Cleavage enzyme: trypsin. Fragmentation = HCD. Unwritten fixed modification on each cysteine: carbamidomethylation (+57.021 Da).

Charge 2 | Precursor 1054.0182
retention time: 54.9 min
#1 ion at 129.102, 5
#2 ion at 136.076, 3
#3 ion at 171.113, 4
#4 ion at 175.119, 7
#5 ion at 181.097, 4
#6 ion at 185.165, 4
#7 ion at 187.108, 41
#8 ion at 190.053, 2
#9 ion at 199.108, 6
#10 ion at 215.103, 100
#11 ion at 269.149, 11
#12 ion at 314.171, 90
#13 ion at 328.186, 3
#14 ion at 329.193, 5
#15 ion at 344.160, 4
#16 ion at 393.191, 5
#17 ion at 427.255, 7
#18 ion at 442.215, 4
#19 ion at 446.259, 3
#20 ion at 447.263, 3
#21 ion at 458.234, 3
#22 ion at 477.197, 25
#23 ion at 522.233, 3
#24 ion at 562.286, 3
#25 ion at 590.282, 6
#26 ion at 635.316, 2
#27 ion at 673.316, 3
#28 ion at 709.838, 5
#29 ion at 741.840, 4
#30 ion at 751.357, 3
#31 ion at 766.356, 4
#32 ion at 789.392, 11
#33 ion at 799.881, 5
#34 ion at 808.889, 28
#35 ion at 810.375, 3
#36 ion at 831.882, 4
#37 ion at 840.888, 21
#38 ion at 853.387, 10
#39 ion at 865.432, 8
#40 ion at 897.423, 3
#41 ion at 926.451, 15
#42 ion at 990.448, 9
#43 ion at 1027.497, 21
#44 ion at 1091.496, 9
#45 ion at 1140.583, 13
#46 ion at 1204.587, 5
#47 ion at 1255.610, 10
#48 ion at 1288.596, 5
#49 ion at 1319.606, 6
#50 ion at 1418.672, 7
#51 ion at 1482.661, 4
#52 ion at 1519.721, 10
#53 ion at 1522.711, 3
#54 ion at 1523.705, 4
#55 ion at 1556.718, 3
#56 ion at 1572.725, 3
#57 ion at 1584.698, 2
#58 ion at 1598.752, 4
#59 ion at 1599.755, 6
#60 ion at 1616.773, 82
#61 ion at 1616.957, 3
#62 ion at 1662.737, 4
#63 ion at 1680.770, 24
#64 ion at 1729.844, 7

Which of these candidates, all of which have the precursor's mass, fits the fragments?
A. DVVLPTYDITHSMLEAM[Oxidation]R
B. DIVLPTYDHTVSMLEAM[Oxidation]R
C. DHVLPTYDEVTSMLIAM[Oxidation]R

Choice A, DVVLPTYDITHSMLEAM[Oxidation]R. Series b and y, matched ions: 18 for A, 7 for B and 2 for C.

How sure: 99%
Matched peaks:
- 175.119: y1
- 393.191: y3
- 522.233: y4
- 635.316: y5
- 766.356: y6
- 853.387: y7
- 990.448: y8
- 1091.496: y9
- 1204.587: y10
- 1319.606: y11
- 1482.661: y12
- 741.840: y12(2+)
- 1680.770: y14
- 840.888: y14(2+)
- 897.423: y15(2+)
- 215.103: b2
- 314.171: b3
- 427.255: b4
- 329.193: y3-CH4SO
- 458.234: y4-CH4SO
- 789.392: y7-CH4SO
- 926.451: y8-CH4SO
- 1027.497: y9-CH4SO
- 1140.583: y10-CH4SO
- 1255.610: y11-CH4SO
- 1418.672: y12-CH4SO
- 709.838: y12-CH4SO(2+)
- 1519.721: y13-CH4SO
- 1616.773: y14-CH4SO
- 808.889: y14-CH4SO(2+)
- 831.882: y14-H2O(2+)
- 1729.844: y15-CH4SO
- 865.432: y15-CH4SO(2+)
- 187.108: a2
- 171.113: internal PT-CO
- 181.097: internal PT-H2O
- 199.108: internal PT
- 477.197: internal PTYD
- 590.282: internal PTYDI
- 136.076: immonium Y